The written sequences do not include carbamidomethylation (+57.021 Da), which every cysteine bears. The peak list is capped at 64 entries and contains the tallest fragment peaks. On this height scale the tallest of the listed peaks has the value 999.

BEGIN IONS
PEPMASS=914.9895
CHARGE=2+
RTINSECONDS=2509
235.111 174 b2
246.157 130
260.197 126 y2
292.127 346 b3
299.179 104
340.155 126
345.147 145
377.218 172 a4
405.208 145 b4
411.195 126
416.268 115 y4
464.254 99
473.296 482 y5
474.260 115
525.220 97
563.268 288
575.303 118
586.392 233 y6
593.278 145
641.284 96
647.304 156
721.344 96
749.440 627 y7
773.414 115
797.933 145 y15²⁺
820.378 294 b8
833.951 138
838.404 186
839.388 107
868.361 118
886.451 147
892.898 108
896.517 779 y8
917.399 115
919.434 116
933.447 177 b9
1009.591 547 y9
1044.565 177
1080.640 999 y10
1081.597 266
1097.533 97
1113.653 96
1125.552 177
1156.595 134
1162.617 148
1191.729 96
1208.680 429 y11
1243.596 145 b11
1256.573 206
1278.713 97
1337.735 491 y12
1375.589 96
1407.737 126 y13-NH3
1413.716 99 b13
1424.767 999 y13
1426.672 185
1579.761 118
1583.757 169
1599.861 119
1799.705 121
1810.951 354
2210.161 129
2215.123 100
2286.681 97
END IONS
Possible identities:
1) YAGLSEQALFYIGGVIK (99%)
Chemical formula: C87H133N19O24
Matched intensity: 56%
Bonds covered: 13 of 16
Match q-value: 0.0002
Precursor neutral mass: 1827.964 Da
Residues the ladder does not order: Y1-A2, G14-V15, I16-K17

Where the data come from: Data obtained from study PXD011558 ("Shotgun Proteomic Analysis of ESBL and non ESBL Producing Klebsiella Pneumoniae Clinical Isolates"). Sample from Klebsiella pneumoniae subsp. pneumoniae KP5-1. Cleaved with trypsin. Which instrument? TripleTOF 5600.